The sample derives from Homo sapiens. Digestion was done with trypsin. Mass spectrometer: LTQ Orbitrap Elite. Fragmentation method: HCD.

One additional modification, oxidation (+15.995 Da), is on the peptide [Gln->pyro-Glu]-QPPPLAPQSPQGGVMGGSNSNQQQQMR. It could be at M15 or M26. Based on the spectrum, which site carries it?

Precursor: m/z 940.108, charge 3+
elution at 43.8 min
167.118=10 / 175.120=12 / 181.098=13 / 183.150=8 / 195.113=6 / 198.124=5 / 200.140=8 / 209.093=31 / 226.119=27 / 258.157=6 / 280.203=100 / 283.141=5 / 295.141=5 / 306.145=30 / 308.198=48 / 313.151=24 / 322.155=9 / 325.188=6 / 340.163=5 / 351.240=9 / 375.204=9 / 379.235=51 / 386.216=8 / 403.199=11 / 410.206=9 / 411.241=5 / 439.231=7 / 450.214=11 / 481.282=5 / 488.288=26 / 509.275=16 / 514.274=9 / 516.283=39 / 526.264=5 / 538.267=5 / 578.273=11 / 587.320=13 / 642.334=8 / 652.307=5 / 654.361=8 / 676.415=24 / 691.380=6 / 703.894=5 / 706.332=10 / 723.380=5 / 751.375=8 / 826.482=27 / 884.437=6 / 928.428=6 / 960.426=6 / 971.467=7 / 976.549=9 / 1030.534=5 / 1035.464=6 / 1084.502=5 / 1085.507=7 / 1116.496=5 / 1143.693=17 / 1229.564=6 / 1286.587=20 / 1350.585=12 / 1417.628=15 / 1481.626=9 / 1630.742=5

Placement on M26 fits y3 at 450.214, y4 at 578.273 and y12 at 1350.585; placement on M15 does not. site: M26 | peptide: [Gln->pyro-Glu]-QPPPLAPQSPQGGVMGGSNSNQQQQM[Oxidation]R.

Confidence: near certain
Peak assignments: y1 175.12; a2 181.10; b2 209.09; y2-CH4SO 258.16; internal PQG 283.14; internal PQS-H2O 295.14; b3 306.15; internal PPL 308.20; internal PQS 313.15; y2 322.16; internal PQGG 340.16; a4 375.20; internal PPLA 379.24; y3-CH4SO 386.22; b4 403.20; internal PQSP 410.21; internal PQGGV 439.23; y3 450.21; a5 488.29; y4-CH4SO 514.27; b5 516.28; internal PQSPQ 538.27; y4 578.27; b6 587.32; y5-CH4SO 642.33; y5 706.33; y7-CH4SO 884.44; y18-CH4SO(2+) 928.43; y18(2+) 960.43; y8-CH4SO 971.47; y8 1035.46; y21-CH4SO(2+) 1084.50; y9-CH4SO 1085.51; y21(2+) 1116.50; y11-CH4SO 1229.56; y12-CH4SO 1286.59; y12 1350.59; y13-CH4SO 1417.63; y13 1481.63; y16-CH4SO 1630.74
Probably co-isolated: NLPPSGAVPVTGIPPHVVK/2 at m/z 940.05, with b3 325.19; b5 509.28; y6 676.42; y11 1143.69